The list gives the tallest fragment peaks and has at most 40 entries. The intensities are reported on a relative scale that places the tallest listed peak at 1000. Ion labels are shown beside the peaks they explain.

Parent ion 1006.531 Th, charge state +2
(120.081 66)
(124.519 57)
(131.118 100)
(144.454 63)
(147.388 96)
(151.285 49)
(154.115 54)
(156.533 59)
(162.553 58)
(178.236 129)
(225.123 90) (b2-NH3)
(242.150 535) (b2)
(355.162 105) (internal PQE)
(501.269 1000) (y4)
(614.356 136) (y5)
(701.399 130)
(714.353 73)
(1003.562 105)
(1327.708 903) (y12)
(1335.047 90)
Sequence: LQLGDASPDLSTLSLPQEK
Estimated probability: 0.60
Observed mass: 2011.047 Da

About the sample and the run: The study covers Spodoptera frugiperda and Trichoplusia ni. Sample details: strain: High Five; material: cells; extract: tryptic peptides, high pH reversed-phase prefractionated; method: MaxQuant Andromeda peak list, HCD FTMS. The protein sample was treated with trypsin for digestion. Processing: isotope clusters collapsed and converted to charge 1; other peaks left as measured.